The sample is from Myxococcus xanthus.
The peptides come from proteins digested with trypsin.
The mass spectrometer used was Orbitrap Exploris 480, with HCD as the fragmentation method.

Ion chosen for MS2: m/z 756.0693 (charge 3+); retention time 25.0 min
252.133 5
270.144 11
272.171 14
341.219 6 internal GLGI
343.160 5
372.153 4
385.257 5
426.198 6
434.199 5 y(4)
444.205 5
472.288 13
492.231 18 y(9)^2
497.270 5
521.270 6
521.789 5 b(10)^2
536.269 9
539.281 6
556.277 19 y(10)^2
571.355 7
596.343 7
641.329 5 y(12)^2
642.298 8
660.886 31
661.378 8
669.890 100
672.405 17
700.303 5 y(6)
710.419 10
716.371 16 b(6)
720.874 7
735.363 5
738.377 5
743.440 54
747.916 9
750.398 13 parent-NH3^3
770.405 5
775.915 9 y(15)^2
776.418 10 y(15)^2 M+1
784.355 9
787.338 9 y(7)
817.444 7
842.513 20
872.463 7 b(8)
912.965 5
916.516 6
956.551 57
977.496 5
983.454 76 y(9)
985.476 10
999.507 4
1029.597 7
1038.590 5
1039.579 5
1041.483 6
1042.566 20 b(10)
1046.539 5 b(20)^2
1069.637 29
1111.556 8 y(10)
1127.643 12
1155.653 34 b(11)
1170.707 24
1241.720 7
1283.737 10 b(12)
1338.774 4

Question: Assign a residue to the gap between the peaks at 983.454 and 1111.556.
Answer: Peak-to-peak difference 128.102; matches lysine (K), residue mass 128.095.

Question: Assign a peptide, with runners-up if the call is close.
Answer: IRFPSDVGLGIKPVSHEGSDR, 99%